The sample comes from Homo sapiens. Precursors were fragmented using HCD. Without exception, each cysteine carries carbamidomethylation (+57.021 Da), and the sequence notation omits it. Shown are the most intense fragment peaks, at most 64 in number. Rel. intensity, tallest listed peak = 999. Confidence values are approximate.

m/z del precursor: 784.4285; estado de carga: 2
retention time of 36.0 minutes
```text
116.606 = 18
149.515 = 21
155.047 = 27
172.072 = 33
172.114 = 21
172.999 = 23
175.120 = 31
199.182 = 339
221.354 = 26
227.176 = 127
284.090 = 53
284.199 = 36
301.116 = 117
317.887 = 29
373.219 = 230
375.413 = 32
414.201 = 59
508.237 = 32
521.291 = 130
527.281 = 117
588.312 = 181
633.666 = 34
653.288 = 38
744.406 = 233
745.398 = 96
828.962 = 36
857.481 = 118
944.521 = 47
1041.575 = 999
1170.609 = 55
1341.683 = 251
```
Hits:
  LIGNEPSLGVSQPTR (prob. 99%)
Modified residues: none
Monoisotopic mass: 1566.8366 Da
Mass error: +3.7 ppm
Source protein: Branched-chain-amino-acid aminotransferase, mitochondrial (BCAT2, O15382)
Organism: Homo sapiens
Neutral mass: 1566.842 Da
Assignments:
```text
116.606 = 18 none
149.515 = 21 none
155.047 = 27 none
172.072 = 33 int(GN)
172.114 = 21 none
172.999 = 23 none
175.120 = 31 y1
199.182 = 339 a2
221.354 = 26 none
227.176 = 127 b2
284.090 = 53 none
284.199 = 36 b3
301.116 = 117 int(GNE)
317.887 = 29 none
373.219 = 230 y3
375.413 = 32 none
414.201 = 59 int(IGNE)
508.237 = 32 none
521.291 = 130 y10^2+
527.281 = 117 b5
588.312 = 181 y5
633.666 = 34 none
653.288 = 38 none
744.406 = 233 y7
745.398 = 96 none
828.962 = 36 none
857.481 = 118 y8
944.521 = 47 y9
1041.575 = 999 y10
1170.609 = 55 y11
1341.683 = 251 y13
```